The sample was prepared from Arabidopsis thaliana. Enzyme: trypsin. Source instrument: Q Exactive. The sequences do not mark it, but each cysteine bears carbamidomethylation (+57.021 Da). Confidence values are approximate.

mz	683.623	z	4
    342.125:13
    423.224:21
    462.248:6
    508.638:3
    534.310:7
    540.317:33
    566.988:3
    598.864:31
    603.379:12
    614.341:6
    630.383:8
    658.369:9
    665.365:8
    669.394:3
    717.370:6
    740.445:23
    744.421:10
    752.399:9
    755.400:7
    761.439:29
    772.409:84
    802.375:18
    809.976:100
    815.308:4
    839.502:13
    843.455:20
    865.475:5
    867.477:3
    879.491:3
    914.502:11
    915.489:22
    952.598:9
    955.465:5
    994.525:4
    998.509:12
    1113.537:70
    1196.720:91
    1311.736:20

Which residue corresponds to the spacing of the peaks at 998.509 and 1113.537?
Observed difference: 115.028. Matching residue: aspartate (D). Residue mass: 115.027.

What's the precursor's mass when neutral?
Subtract 1.00728 from the m/z and multiply the result by 4: 2730.463 Da.

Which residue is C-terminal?
R = arginine.

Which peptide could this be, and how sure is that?
SAFRPVNPEDPPLDPFLVHTLTIR - almost certain

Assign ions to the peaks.
603.379 y5, 740.445 y6 +H, 952.598 y8 +LV, 1196.720 y10 +PF, 598.864 y10^2, 1311.736 y11 +D, 761.439 y13^2 +PL, 809.976 y14^2 +P, 540.317 y14^3, 867.477 y15^2 +D, 462.248 b4, 658.369 b6 +PV, 772.409 b7 +N, 998.509 b9 +PE, 1113.537 b10 +D, 744.421 a7, 423.224 int DPPL

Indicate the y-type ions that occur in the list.
y5, y6, y8, y10, y11, y13, y14 and y15.

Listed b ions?
b4, b6, b7, b9 and b10.